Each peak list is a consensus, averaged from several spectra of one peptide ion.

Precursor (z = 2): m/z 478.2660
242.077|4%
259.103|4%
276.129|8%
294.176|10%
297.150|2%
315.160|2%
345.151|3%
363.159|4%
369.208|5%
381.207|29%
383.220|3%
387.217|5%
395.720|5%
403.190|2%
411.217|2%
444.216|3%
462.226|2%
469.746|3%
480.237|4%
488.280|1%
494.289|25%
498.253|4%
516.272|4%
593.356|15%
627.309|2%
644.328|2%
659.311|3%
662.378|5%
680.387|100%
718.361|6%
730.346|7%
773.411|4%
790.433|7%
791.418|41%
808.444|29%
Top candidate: FQSVISFK (0.99)
Share of listed intensity explained: 74%
Order taken from the database: F7-K8
Peak identities:
680.387 → y6
381.207 → y3
808.444 → y7
494.289 → y4
593.356 → y5
294.176 → y2
276.129 → b2
790.433 → y7-H2O
395.720 → y7-H2O²⁺
662.378 → y6-H2O
387.217 → internal SVIS
363.159 → b3
259.103 → b2-NH3
345.151 → b3-H2O
469.746 → parent-NH3²⁺
444.216 → b4-H2O
644.328 → b6-H2O
315.160 → internal QSV
462.226 → b4
297.150 → internal QSV-H2O

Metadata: The specimen is from Zea mays. Fragmentation type: CID.